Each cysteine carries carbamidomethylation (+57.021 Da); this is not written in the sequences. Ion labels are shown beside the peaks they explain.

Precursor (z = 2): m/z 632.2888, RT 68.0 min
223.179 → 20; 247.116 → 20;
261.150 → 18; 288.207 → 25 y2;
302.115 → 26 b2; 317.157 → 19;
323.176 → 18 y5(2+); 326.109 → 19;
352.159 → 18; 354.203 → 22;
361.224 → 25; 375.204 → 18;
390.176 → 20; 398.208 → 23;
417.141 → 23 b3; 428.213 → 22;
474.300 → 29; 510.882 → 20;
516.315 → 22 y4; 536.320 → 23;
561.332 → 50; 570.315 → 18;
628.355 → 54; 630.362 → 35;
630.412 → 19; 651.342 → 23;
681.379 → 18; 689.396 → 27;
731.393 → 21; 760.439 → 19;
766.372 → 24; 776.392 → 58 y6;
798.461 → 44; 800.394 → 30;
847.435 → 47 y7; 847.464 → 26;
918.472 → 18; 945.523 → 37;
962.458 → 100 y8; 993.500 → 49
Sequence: DWDAMEDLLR (confidence 99%)
Modified residues: none
Calculated mass: 1262.5601 Da
Precursor mass error: +2.3 ppm
Backbone bonds with an ion: 6 of 9
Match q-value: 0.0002
Precursor neutral mass: 1262.563 Da

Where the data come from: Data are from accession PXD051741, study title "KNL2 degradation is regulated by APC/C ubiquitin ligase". Organism: Arabidopsis thaliana. The peptides come from proteins digested with trypsin. Acquisition instrument: maXis.